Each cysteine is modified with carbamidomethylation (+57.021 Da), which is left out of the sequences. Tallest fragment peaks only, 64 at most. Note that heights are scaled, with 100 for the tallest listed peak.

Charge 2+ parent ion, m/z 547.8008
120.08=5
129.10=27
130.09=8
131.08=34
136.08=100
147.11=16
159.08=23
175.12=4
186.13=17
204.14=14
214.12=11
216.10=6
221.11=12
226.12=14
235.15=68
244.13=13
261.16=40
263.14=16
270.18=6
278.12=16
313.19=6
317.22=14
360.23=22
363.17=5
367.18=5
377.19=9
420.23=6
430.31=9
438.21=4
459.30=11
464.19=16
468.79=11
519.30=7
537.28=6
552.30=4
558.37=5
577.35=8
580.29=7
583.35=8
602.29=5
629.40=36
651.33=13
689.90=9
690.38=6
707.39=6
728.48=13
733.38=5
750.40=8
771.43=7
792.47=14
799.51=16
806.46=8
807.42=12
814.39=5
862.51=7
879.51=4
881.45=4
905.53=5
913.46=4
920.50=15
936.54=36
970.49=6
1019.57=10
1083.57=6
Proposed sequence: SAGSYAQILGK
Probability correct: 0.99
Modified residues: none
Intensity explained: 39%
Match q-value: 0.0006
Annotated peaks: 129.10 y1-H2O; 130.09 y1-NH3; 131.08 a2; 136.08 Imm-Y; 147.11 y1; 159.08 b2; 186.13 y2-H2O; 204.14 y2; 216.10 b3; 313.19 internal AQI; 317.22 y3; 363.17 internal YAQ; 430.31 y4; 558.37 y5; 629.40 y6; 792.47 y7; 879.51 y8

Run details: For digestion, trypsin was used. Fragmentation: HCD; instrument: Orbitrap Fusion Lumos.